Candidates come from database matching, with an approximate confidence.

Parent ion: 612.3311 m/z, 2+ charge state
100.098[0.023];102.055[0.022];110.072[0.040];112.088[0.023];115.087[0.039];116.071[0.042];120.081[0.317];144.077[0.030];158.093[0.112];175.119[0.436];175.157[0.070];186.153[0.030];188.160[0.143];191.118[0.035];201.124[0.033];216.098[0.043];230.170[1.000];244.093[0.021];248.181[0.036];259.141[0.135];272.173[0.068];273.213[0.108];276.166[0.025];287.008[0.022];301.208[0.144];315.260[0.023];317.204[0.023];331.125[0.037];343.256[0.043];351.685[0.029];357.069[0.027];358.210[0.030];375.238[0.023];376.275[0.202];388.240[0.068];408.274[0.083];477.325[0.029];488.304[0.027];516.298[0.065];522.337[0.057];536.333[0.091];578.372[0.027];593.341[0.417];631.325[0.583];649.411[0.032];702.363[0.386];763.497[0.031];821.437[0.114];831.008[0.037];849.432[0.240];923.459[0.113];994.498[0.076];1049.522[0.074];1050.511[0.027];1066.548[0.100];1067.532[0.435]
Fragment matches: 112.09 (immonium R-17), 120.08 (immonium F), 158.09 (y1-17), 175.12 (y1), 201.12 (int VT), 216.10 (int SQ), 230.17 (cleaved tag), 244.09 (int QD), 259.14 (y2-17), 273.21 (a1), 276.17 (y2), 301.21 (b1), 331.13 (int SQD), 358.21 (y3-17), 375.24 (y3), 388.24 (b2), 488.30 (a3), 516.30 (b3), 593.34 (y5), 631.33 (b4), 702.36 (b5), 821.44 (a6), 849.43 (b6), 923.46 (y8)
Best hit: (+229.16)-ASQDAFVTR
ID confidence: 99%
Close rivals: none
PTMs: a TMT 6/10/11-plex tag on the N-terminus
Monoisotopic mass: 1222.6509 Da
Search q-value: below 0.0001
Protein match: Fructose-bisphosphate aldolase B (aldob, Q8JH71)
Location: 323-331
Taxon: Danio rerio
Order not fixed by the main ion series: none

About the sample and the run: Derived from Danio rerio. Sample details: material: testis; time: 21 days exposure. The digest was prepared with trypsin. Source instrument: Q Exactive.